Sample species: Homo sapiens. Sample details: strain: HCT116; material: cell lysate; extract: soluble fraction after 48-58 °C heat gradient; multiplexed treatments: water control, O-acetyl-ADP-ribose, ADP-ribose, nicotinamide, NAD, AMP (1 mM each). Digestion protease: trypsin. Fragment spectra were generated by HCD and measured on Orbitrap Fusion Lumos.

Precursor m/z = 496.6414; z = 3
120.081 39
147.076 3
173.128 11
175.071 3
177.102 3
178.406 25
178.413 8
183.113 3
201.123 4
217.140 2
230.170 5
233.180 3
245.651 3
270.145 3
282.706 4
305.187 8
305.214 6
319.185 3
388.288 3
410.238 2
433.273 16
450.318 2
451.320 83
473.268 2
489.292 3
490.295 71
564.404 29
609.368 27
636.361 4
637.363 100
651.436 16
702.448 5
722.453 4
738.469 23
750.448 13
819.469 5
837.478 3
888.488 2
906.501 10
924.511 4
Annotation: y1 = 451.320 | y2 = 564.404 | y2^2 = 282.706 | y3 = 651.436 | y4 = 738.469 | b1 = 433.273 | b2 = 490.295 | b3 = 637.363 | b4 = 750.448 | b5 = 837.478 | b6 = 924.511 | b2-NH3 = 473.268 | b5-H2O = 819.469 | b6-H2O = 906.501 | a3 = 609.368 | a4 = 722.453 | int(SS-CO) = 147.076 | int(IS-CO) = 173.128 | int(SS) = 175.071 | int(IS-H2O) = 183.113 | int(IS) = 201.123 | imm(F) = 120.081 | whole tag = 305.214
Best candidate: [TMTpro]-QGFISSLK[TMTpro]
Assignment confidence: firm, 99%
PTMs: a TMTpro tag on the N-terminus and a TMTpro tag on K8 | Precursor error: +1.3 ppm | Matched intensity: 85% | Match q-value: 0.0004